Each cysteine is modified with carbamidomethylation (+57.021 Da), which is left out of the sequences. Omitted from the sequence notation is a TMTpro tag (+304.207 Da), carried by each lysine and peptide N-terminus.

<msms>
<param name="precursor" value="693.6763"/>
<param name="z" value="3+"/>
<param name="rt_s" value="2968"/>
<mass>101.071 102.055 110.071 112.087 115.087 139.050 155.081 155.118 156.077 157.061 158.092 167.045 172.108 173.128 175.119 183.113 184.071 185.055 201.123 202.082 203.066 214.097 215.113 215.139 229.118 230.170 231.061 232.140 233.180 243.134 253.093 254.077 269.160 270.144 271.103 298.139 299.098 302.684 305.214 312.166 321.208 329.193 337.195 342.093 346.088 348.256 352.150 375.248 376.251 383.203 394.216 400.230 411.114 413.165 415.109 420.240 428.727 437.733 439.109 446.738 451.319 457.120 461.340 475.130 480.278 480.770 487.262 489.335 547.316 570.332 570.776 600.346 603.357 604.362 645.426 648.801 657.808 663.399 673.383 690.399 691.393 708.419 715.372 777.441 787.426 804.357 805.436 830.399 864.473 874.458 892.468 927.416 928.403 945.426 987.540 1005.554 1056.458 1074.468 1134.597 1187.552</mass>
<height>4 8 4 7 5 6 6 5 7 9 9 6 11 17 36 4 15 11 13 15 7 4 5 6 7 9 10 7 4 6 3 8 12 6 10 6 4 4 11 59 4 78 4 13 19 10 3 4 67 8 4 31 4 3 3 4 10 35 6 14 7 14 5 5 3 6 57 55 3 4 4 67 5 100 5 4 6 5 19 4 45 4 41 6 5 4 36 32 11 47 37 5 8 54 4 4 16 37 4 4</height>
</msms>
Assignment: ALDSNSLEN[Deamidated]DDLSAPGR
ID confidence: 0.99
Also possible: none in contention
Modifications: deamidation on N9; Elemental formula: C79[13C]7H140N22[15N]2O35; Calculated mass: 2078.0088 Da; Organism: Homo sapiens; Residues the ladder does not order: none
Ions assigned:
175.12 y_1
232.14 y_2
329.19 y_3
400.23 y_4
487.26 y_5
600.35 y_6
715.37 y_7
830.40 y_8
945.43 y_9
1074.47 y_10
1187.55 y_11
376.25 b_1
489.34 b_2
604.36 b_3
691.39 b_4
805.44 b_5
892.47 b_6
1005.55 b_7
1134.60 b_8
158.09 y_1-NH3
215.11 y_2-NH3
312.17 y_3-NH3
383.20 y_4-NH3
927.42 y_9-H2O
928.40 y_9-NH3
1056.46 y_10-H2O
673.38 b_4-H2O
787.43 b_5-H2O
874.46 b_6-H2O
987.54 b_7-H2O
348.26 a_1
461.34 a_2
663.40 a_4
777.44 a_5
864.47 a_6
155.08 internal PG
173.13 internal SL-CO
183.11 internal SL-H2O
184.07 internal SN-H2O
185.06 internal DS-H2O
201.12 internal SL
202.08 internal SN
203.07 internal DS
215.14 internal LE-CO
229.12 internal LD
231.06 internal N[Deamidated]D
243.13 internal LE
346.09 internal N[Deamidated]DD
475.13 internal EN[Deamidated]DD
102.06 immonium E
112.09 immonium R-NH3
305.21 intact tag

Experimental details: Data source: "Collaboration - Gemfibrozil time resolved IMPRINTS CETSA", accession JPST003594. This one is from Homo sapiens. Experimental condition: strain: PC3; fraction: 18. Proteins were proteolysed with trypsin. Acquisition: HCD on Q Exactive.